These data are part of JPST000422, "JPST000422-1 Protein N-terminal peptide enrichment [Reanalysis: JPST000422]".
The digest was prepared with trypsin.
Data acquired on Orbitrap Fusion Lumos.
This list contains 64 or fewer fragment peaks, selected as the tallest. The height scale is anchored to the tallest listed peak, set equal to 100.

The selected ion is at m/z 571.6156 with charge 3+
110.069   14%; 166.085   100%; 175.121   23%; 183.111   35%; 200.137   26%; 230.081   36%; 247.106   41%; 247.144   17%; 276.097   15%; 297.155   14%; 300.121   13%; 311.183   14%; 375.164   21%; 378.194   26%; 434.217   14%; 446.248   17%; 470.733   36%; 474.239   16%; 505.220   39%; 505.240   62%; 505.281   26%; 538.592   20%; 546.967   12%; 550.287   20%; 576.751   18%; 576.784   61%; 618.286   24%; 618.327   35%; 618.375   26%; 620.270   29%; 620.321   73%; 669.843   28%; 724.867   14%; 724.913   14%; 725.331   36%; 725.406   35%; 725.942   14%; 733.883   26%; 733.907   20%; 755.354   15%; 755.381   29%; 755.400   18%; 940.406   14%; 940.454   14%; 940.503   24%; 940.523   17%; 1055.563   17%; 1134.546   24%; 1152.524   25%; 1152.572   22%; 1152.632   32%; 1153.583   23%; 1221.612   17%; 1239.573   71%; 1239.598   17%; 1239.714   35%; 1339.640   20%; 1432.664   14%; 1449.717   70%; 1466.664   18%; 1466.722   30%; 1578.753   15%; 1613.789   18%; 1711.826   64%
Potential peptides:
1. VM(ox)QVSPDGQHLASGDR, 0.99
Mods: oxidation on M2
Formula: C69H113N23O26S
Share of listed intensity explained: 47%
Bond coverage: 10 of 15
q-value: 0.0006
Measured neutral mass: 1711.825 Da
Assigned peaks: 1239.573 -> y12, 1449.717 -> y14-NH3, 505.240 -> y5, 576.784 -> y11(2+), 247.106 -> b2, 725.331 -> y14-NH3(2+), 470.733 -> y9(2+), 183.111 -> b2-CH4SO, 618.327 -> y6, 1466.722 -> y14, 620.270 -> y12(2+), 755.381 -> y7, 669.843 -> y13(2+), 378.194 -> y7(2+), 1152.524 -> y11, 1134.546 -> y11-H2O, 175.121 -> y1, 375.164 -> b3, 1613.789 -> y15, 446.248 -> a4, 474.239 -> b4, 276.097 -> M(ox)Q internal, 755.354 -> b7-H2O, 940.406 -> b9-H2O, 110.069 -> imm(H), 724.867 -> y14-H2O(2+), 940.454 -> y9, 300.121 -> SPD internal